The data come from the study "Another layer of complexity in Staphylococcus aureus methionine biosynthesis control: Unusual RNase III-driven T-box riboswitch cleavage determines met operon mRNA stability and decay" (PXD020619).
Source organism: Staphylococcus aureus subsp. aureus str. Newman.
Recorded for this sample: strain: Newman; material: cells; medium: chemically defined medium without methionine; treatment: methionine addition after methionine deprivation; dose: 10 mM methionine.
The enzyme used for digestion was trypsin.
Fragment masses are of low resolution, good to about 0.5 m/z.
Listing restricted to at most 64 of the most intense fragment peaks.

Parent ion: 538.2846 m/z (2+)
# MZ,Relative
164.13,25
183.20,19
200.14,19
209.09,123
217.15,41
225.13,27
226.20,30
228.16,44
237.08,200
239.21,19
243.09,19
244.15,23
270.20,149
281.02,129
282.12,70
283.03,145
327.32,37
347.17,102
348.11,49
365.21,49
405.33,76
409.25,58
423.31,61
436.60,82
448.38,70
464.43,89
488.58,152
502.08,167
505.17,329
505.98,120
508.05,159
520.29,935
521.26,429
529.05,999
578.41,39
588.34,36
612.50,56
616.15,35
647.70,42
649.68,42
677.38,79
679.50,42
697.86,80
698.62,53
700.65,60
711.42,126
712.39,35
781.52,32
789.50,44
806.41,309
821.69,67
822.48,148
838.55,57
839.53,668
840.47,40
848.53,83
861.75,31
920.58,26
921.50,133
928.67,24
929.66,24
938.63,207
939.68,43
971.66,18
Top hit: HVQVNVEDK[Label:13C(6)15N(2)] 99%
Precursor error: -0.3 ppm
Matched intensity: 47%
Bond coverage: 8 of 8
Neutral mass: 1074.555 Da
Order not fixed by the main ion series: none
Fragment matches: y2+ 270.20 | y6+ 711.42 | y7+ 839.53 | y8+ 938.63 | b2+ 237.08 | b3+ 365.21 | b4+ 464.43 | b5+ 578.41 | b6+ 677.38 | b7+ 806.41 | b8+ 921.50 | y7-NH3+ 822.48 | y8-H2O+ 920.58 | b3-H2O+ 347.17 | b7-NH3+ 789.50 | a2+ 209.09 | p-H2O++ 529.05 | y6+ M+1 712.39 | y7+ M+1 840.47 | y8+ M+1 939.68